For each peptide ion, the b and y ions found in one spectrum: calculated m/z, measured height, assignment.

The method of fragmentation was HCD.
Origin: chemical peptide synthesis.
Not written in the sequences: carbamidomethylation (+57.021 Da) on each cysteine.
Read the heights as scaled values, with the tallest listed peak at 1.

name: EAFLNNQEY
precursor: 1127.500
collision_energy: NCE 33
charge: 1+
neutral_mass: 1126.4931
mz: [182.0812, 201.0870, 311.1237, 348.1554, 439.1823, 461.2395, 553.2253, 575.2824, 667.2682, 689.3253, 817.3839]
relInt: [0.22, 0.79, 0.03, 1.00, 0.07, 0.13, 0.04, 0.10, 0.05, 0.10, 0.04]
assignment: ["y1", "b2", "y2", "b3", "y3", "b4", "y4", "b5", "y5", "b6", "b7"]

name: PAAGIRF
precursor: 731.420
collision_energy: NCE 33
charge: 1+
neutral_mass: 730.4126
mz: [166.0863, 169.0972, 240.1343, 297.1557, 322.1874, 410.2398, 492.2929, 563.3300, 566.3409]
relInt: [0.07, 0.28, 0.32, 1.00, 0.16, 0.49, 0.07, 0.17, 0.56]
assignment: ["y1", "b2", "b3", "b4", "y2", "b5", "y4", "y5", "b6"]

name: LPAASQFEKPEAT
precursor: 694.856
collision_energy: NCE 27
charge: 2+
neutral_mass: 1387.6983
mz: [120.0655, 191.1026, 211.1441, 282.1812, 353.2183, 417.1980, 440.2504, 535.2875, 545.2930, 568.3090, 599.8088, 635.3273, 638.3144, 674.3356, 715.3774, 821.4039, 844.4199, 949.4625, 972.5149, 1036.4945, 1107.5317, 1178.5688, 1275.6216]
relInt: [0.11, 0.08, 0.31, 0.31, 0.25, 0.47, 0.05, 0.03, 0.17, 0.17, 0.13, 0.27, 1.00, 0.12, 0.06, 0.18, 0.13, 0.05, 0.14, 0.30, 0.16, 0.22, 0.09]
assignment: ["y1", "y2", "b2", "b3", "b4", "y4", "b5", "b10^2", "y5", "b6", "b11^2", "b12^2", "y12^2", "y6", "b7", "y7", "b8", "y8", "b9", "y9", "y10", "y11", "y12"]